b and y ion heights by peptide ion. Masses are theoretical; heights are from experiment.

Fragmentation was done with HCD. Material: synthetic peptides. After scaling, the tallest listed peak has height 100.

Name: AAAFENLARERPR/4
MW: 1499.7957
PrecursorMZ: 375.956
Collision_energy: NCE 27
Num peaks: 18
143.081 20 b2
175.119 8 y1
214.119 2 b3
214.640 2 y3++
272.172 2 y2
337.865 6 y8+++
357.212 3 y5++
380.879 9 y9+++
392.730 1 y6++
429.902 53 y10+++
449.272 3 y7++
453.581 100 y11+++
477.260 35 y12+++
506.294 16 y8++
570.815 40 y9++
615.323 2 b11++
644.349 33 y10++
679.868 8 y11++

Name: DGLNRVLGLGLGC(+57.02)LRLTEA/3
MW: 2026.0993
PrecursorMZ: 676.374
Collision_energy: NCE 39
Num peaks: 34
173.056 3 b2
219.098 3 y2
278.646 3 b5++
286.140 5 b3
320.145 3 y3
328.180 2 b6++
400.183 2 b4
413.233 3 b8++
469.775 1 b9++
498.285 3 b10++
556.284 23 b5
589.330 16 y5
655.352 17 b6
702.414 22 y6
768.436 15 b7
797.946 15 b15++
814.469 4 y15++
825.458 65 b8
854.488 4 b16++
862.445 26 y7
871.491 8 y16++
905.012 3 b17++
919.467 100 y8
928.033 2 y17++
938.542 14 b9
956.543 2 y18++
969.533 4 b18++
995.563 63 b10
1032.551 13 y9
1089.572 28 y10
1108.647 4 b11
1165.669 3 b12
1202.656 1 y11
1259.678 5 y12

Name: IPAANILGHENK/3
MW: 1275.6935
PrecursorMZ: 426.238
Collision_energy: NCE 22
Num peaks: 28
147.113 1 y1
211.144 6 b2
261.156 5 y2
264.132 2 y4++
282.181 1 b3
292.643 2 y5++
349.185 2 y6++
353.218 1 b4
390.198 2 y3
405.727 1 y7++
444.259 1 b9++
462.749 2 y8++
467.261 9 b5
498.267 7 y9++
508.780 2 b10++
527.257 2 y4
533.786 29 y10++
565.801 1 b11++
580.345 6 b6
582.312 100 y11++
584.279 14 y5
693.429 1 b7
697.363 5 y6
750.451 1 b8
810.447 1 y7
924.490 1 y8
995.527 1 y9
1066.564 1 y10

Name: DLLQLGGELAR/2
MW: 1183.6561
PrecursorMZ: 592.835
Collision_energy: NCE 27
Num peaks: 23
175.119 4 y1
229.118 60 b2
246.156 5 y2
301.666 1 y6++
342.202 31 b3
358.208 1 y7++
359.240 10 y3
422.238 7 y8++
470.261 28 b4
478.780 12 y9++
488.283 3 y4
535.322 1 y10++
545.304 15 y5
583.345 10 b5
602.326 100 y6
640.366 2 b6
697.388 1 b7
715.410 64 y7
826.430 7 b8
843.468 37 y8
939.515 1 b9
956.552 9 y9
1010.552 1 b10

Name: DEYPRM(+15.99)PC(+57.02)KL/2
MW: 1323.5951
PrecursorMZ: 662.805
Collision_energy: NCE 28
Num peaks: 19
132.102 3 y1
245.077 100 b2
260.197 32 y2
404.668 3 b6++
408.140 19 b3
420.228 4 y3
459.238 48 y7++
517.280 18 y4
533.210 3 b8++
540.770 77 y8++
597.258 11 b9++
605.291 39 y9++
661.294 9 b5
664.316 3 y5
808.329 24 b6
820.417 5 y6
917.470 51 y7
1065.413 23 b8
1080.533 7 y8

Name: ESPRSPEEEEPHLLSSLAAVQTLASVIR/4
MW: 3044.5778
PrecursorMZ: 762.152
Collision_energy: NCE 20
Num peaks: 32
175.119 10 y1
288.203 11 y2
329.716 1 y6++
380.240 6 y7++
387.271 12 y3
444.269 16 y8++
474.303 42 y4
493.803 9 y9++
529.322 3 y10++
545.341 81 y5
564.840 1 y11++
639.978 5 b17+++
658.425 45 y6
663.657 42 b18+++
687.336 46 b19+++
720.359 35 b20+++
759.472 67 y7
796.727 48 b22+++
815.889 2 b14++
834.422 5 b23+++
858.101 12 b24+++
887.531 51 y8
902.921 4 b16++
920.135 1 b26+++
959.463 13 b17++
994.982 35 b18++
1030.500 100 b19++
1057.636 3 y10
1080.034 31 b20++
1144.064 7 b21++
1170.491 1 b10
1194.588 2 b22++

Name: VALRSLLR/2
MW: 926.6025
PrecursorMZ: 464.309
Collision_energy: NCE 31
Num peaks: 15
171.113 28 b2
175.119 100 y1
284.197 2 b3
288.203 6 y2
320.711 2 b6++
322.714 5 y5++
379.256 9 y6++
401.287 7 y3
414.774 9 y7++
440.298 12 b4
488.319 40 y4
527.330 5 b5
640.414 30 b6
644.420 1 y5
753.498 65 b7

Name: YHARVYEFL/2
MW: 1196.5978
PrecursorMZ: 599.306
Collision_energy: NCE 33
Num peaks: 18
132.102 19 y1
264.638 5 b4++
279.170 31 y2
301.130 55 b2
314.172 6 b5++
372.167 6 b3
395.703 12 b6++
460.225 53 b7++
517.775 28 y8++
528.268 11 b4
533.759 14 b8++
627.336 12 b5
790.399 17 b6
826.446 10 y6
897.483 86 y7
919.442 100 b7
1034.542 6 y8
1066.510 19 b8

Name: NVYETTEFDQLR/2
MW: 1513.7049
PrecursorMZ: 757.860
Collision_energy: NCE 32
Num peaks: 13
175.119 40 y1
214.119 100 b2
377.182 43 b3
416.262 23 y3
506.225 7 b4
531.289 17 y4
651.304 7 y10++
678.357 49 y5
807.400 34 y6
908.447 45 y7
1009.495 80 y8
1138.537 56 y9
1301.601 85 y10

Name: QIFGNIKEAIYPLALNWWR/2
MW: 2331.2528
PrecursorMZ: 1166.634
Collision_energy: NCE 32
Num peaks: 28
175.119 11 y1
242.150 13 b2
361.198 7 y2
389.218 4 b3
446.240 3 b4
547.278 5 y3
560.283 15 b5
661.320 11 y4
673.367 4 b6
774.405 10 y5
830.454 7 y13++
845.442 10 y6
930.504 6 b8
958.526 3 y7
1001.541 10 b9
1046.062 5 y17++
1055.578 100 y8
1102.604 4 y18++
1114.625 7 b10
1218.642 79 y9
1277.689 5 b11
1331.726 39 y10
1402.763 57 y11
1531.806 63 y12
1659.901 47 y13
1772.985 12 y14
1887.028 4 y15
1944.049 6 y16

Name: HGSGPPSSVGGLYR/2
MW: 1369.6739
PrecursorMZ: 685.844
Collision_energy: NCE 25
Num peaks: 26
175.119 11 y1
195.088 100 b2
282.120 28 b3
338.182 2 y2
339.141 35 b4
436.194 5 b5
516.777 25 y10++
533.247 2 b6
545.288 6 y11++
565.309 14 y5
588.804 4 y12++
617.315 25 y13++
620.279 4 b7
664.378 6 y6
707.311 2 b8
751.410 6 y7
806.379 6 b9
838.442 4 y8
863.401 3 b10
920.422 2 b11
935.495 16 y9
1032.547 40 y10
1089.569 46 y11
1176.601 90 y12
1196.569 6 b13
1233.622 56 y13

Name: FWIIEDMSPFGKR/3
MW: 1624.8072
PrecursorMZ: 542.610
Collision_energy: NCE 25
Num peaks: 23
175.119 1 y1
302.682 4 y5++
334.155 36 b2
346.198 1 y6++
360.235 1 y3
411.718 3 y7++
447.239 5 b3
469.232 3 y8++
507.304 1 y4
533.753 12 y9++
560.323 1 b4
590.295 41 y10++
604.357 8 y5
646.837 100 y11++
691.389 5 y6
739.877 13 y12++
804.393 2 b6
822.429 2 y7
935.433 1 b7
937.456 4 y8
1022.465 1 b8
1066.499 6 y9
1179.583 1 y10

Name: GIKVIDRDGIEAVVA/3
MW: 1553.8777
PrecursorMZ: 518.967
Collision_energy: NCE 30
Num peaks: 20
171.113 4 b2
189.123 31 y2
288.192 1 y3
299.208 2 b3
398.276 7 b4
449.261 2 b8++
477.772 1 b9++
511.360 2 b5
534.314 7 b10++
598.835 35 b11++
634.354 100 b12++
683.888 38 b13++
733.422 3 b14++
782.488 1 b7
897.515 1 b8
954.537 1 b9
1067.621 1 b10
1196.663 3 b11
1267.700 5 b12
1366.769 1 b13